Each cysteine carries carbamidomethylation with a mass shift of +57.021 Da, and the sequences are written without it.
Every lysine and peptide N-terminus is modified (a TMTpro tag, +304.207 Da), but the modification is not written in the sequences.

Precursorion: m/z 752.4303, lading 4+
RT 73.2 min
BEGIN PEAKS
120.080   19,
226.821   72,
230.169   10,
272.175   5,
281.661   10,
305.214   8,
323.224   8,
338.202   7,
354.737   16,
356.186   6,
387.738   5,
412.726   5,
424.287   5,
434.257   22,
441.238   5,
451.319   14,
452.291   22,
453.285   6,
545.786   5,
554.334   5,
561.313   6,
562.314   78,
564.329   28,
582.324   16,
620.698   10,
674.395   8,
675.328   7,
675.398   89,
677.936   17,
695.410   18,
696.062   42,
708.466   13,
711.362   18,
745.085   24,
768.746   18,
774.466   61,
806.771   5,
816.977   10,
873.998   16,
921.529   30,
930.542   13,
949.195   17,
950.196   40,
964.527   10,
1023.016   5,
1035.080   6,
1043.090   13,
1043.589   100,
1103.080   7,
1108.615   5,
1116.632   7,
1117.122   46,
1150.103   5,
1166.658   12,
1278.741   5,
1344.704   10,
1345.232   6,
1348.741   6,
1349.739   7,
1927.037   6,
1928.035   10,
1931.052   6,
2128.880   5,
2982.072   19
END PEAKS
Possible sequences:
1. EQIVFPEINYDKVDKTR	0.99
Modifications: only the fixed ones
Theoretical neutral mass: 3005.7008 Da
Precursor mass error: -2.9 ppm
Bonds covered: 10 of 16
From protein: Large ribosomal subunit protein uL5 (rplE, Q6MJ25)
Organism: Bdellovibrio bacteriovorus
Measured neutral mass: 3005.692 Da
Labelled peaks:
m/z 1043.589: y12²⁺
m/z 675.398: b3
m/z 562.314: b2
m/z 774.466: b4
m/z 1117.122: y13²⁺
m/z 696.062: y12³⁺
m/z 921.529: b5
m/z 745.085: y13³⁺
m/z 452.291: y6³⁺
m/z 434.257: b1
m/z 120.080: Imm-F
m/z 677.936: y6²⁺
m/z 873.998: y9²⁺
m/z 354.737: y3²⁺
m/z 930.542: y10²⁺
m/z 708.466: y3
m/z 1166.658: y14²⁺
m/z 816.977: y8²⁺
m/z 620.698: y10³⁺
m/z 305.214: intact tag
m/z 1035.080: y12-NH3²⁺
m/z 1108.615: y13-NH3²⁺

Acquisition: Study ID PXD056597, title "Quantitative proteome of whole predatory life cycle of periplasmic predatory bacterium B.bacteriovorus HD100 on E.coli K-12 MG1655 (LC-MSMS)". Sampled organism(s): Bdellovibrio bacteriovorus HD100. Recorded for this sample: strain: HD100 and K-12 MG1655; material: cell pellet; genotype: wild type; medium: Ca/HEPES buffer. Digestion of the proteins employed trypsin. Data acquired on Orbitrap Fusion Lumos.